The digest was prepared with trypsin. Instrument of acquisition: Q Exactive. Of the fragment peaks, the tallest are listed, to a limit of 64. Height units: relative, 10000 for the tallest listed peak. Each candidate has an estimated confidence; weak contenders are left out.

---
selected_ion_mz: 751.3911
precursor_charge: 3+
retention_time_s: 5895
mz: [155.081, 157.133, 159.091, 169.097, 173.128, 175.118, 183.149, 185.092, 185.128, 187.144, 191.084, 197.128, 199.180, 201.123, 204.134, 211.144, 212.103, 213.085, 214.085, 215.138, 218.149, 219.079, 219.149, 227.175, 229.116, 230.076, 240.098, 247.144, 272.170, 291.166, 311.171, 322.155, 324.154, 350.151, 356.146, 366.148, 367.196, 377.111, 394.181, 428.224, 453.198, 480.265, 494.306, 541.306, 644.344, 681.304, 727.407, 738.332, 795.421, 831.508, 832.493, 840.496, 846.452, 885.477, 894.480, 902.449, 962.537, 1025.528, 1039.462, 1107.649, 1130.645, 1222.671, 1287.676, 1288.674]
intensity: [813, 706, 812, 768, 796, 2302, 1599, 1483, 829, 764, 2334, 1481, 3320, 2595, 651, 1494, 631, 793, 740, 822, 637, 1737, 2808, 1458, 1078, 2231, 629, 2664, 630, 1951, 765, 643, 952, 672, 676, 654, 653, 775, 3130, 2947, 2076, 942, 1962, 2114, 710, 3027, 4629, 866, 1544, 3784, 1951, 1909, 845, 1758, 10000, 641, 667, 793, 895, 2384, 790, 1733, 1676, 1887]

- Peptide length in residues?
  It has 21 residues.

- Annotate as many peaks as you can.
  204.13 [y(2) +GK] | 291.17 [y(3) +S] | 428.22 [y(4) +H] | 541.31 [y(5) +I] | 727.41 [y(7) +SV] | 840.50 [y(8) +L] | 1107.65 [y(11) +GPL] | 1222.67 [y(12) +D] | 894.48 [y(17)(2+)] | 247.14 [b(2) +VF] | 394.18 [b(3) +M(+15.99)] | 885.48 [y(17)-H2O(2+)] | 219.15 [a(2)] | 324.15 [internal PPE] | 356.15 [internal PEE] | 366.15 [internal FM(+15.99)A] | 453.20 [internal PPEE] | 681.30 [internal PPEELD]

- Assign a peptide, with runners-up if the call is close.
  1) VFM(+15.99)APPEELDGPLLSVIHSGK, probability 99%

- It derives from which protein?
  NAD-dependent epimerase/dehydratase domain-containing protein (PANT1444_LOCUS6336, A0A7S0ECJ3), residues 13 to 33.

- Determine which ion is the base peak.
  Peak at m/z 894.480, assigned y(17)(2+): the last 17 residues (PPEELDGPLLSVIHSGK), charge 2+.

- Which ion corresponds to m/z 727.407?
  The identity of the m/z 727.407 peak is y(7): the last 7 residues (SVIHSGK), charge 1+.